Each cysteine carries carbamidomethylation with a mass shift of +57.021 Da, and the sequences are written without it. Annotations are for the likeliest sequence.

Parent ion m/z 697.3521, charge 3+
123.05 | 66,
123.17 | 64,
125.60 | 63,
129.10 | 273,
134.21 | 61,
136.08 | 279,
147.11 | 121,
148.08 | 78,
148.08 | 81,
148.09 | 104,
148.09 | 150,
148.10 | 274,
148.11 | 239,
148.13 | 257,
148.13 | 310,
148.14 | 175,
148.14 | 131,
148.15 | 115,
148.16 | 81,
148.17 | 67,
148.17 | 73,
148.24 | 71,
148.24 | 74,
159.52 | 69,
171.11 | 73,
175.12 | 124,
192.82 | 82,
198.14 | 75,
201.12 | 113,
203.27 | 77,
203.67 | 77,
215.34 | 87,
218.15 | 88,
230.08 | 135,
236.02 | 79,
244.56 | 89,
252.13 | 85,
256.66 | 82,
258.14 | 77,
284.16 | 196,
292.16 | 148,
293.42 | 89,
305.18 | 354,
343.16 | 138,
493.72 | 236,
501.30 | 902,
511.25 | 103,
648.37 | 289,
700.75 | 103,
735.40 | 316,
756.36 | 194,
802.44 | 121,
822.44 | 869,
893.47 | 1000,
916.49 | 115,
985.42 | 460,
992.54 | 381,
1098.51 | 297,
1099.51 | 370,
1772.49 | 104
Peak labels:
- 129.10: y1-H2O
- 136.08: imm. Y
- 147.11: y1
- 171.11: int VA
- 201.12: y2-NH3
- 218.15: y2
- 230.08: int ND
- 258.14: int VAS
- 284.16: int PVS
- 292.16: b2
- 305.18: y3
- 343.16: int NDL
- 501.30: y5
- 648.37: y6
- 735.40: y7
- 756.36: b6
- 822.44: y8
- 893.47: y9
- 985.42: b8
- 992.54: y10
- 1098.51: b9
- 1099.51: b9 iso1
Proposed peptides: {"YKDYSVNDLVASSFPVSAK": "very high, 99%"}
Chemical formula: C95H144N22O31; Backbone bonds with an ion: 12 of 18; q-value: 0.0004; Organism: Escherichia coli

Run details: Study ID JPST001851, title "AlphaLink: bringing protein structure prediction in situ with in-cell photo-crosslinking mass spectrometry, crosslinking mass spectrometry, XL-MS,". The analysed material came from Escherichia coli. Sample conditions: run type: fraction series; strain: K12; material: cells; treatment: photo-leucine labelling and in-cell UV crosslinking; dose: 0.75 mM photo-leucine; time: 22 h growth; medium: M9 minimal medium with 0.2% glucose; extract: membrane fraction, crosslinked peptides enriched by SCX and SEC; fraction: SCX20_SEC10. Digest: trypsin. Acquisition was done on Orbitrap Fusion Lumos.